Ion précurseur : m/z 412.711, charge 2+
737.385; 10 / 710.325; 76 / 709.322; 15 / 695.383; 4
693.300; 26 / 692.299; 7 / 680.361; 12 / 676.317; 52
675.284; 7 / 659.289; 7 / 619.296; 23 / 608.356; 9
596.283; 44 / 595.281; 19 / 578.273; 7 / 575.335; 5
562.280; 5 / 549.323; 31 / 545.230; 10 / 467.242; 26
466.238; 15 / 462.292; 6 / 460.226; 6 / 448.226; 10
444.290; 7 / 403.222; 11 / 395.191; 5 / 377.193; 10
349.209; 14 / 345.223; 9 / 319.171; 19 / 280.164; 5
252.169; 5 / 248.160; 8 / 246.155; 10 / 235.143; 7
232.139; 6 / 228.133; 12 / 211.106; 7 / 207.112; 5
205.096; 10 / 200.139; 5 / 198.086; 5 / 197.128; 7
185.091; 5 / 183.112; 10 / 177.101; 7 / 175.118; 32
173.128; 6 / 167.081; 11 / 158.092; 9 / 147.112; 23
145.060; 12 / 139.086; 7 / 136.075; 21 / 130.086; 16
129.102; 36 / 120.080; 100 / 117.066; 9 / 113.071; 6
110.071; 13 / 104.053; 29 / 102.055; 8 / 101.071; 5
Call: SGMSITTK [99%]
PTMs: none
Molecular formula: C33H61N9O13S
Monoisotopic mass: 823.4110 Da
Cleavages seen: 7 of 7
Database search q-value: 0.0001
Protein: Flagella basal body P-ring formation protein FlgA (VC_2203, Q9KQ04)
Position in protein: 210-217
Explained peaks: imm M 104.053, a2 117.066, y1-H2O 129.102, y1-NH3 130.086, b2 145.060, y1 147.112, y2 248.160, y3 349.209, y4 462.292, y5 549.323, y6 680.361, y7 737.385

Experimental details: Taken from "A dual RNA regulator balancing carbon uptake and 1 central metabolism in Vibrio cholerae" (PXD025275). The biological material was derived from Vibrio cholerae O1 biovar El Tor str. N16961. Sample details: material: cell lysate immunoprecipitate; genotype: wild type with SPA-tagged vcdP over-expression plasmid; treatment: anti-FLAG pull-down; medium: LB; time: mid-log phase. The sample was digested using trypsin. Setup: Q Exactive Plus, HCD.